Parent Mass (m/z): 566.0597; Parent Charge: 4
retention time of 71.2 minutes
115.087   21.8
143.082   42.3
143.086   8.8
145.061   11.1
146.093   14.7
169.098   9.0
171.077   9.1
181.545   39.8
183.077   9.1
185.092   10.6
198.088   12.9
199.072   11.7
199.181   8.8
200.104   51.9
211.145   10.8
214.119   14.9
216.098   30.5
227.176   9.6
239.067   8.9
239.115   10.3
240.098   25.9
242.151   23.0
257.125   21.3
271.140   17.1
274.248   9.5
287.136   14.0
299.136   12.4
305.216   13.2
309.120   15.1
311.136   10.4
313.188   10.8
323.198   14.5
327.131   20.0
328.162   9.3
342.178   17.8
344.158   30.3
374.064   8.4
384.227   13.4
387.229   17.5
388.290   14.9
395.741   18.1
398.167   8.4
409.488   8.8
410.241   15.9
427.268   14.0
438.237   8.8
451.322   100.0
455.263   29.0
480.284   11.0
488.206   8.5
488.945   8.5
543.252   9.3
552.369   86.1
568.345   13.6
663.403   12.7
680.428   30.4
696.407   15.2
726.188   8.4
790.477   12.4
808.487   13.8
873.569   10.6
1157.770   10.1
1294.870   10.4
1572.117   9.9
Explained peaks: y1 = 451.322; y2 = 552.369; y3 = 680.428; y4 = 808.487; b2 = 143.082; b3 = 214.119; b4 = 342.178; b5 = 455.263; b6 = 568.345; b7 = 696.407; y3-NH3 = 663.403; y4-H2O = 790.477; y4-H2O(2+) = 395.741; b5-NH3 = 438.237; a2 = 115.087; a5 = 427.268; internal SGA-H2O = 198.088; internal SGA = 216.098; internal GAQ = 257.125; internal AAQ = 271.140; internal SQA = 287.136; internal AQL = 313.188; internal QAQ = 328.162; internal QSQ = 344.158; internal AAQL = 384.227; cleaved tag = 305.216
Top candidate: AAAQLLQSQAQQSGAQQTK(tmtpro)
Posterior probability: 99%
Competing matches: none
Modifications: a TMTpro tag on K19
Formula: C88[13C]7H162N28[15N]2O33
Theoretical neutral mass: 2260.2096 Da
Precursor error: +0.0 ppm
Share of listed intensity explained: 55%
Bonds covered: 10 of 18
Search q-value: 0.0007
Protein match: Septin-11 (Septin11, Q8C1B7)
Residues: 400-418
Order not fixed by the main ion series: S8-A15

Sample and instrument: Taxon: Mus musculus. Conditions of this sample: strain: Ts65Dn x B6C3F1 offspring; material: cerebral cortex synaptic fraction; extract: Triton-insoluble synaptic fraction. Digestion of the proteins employed trypsin. The peptides were measured on Orbitrap Fusion.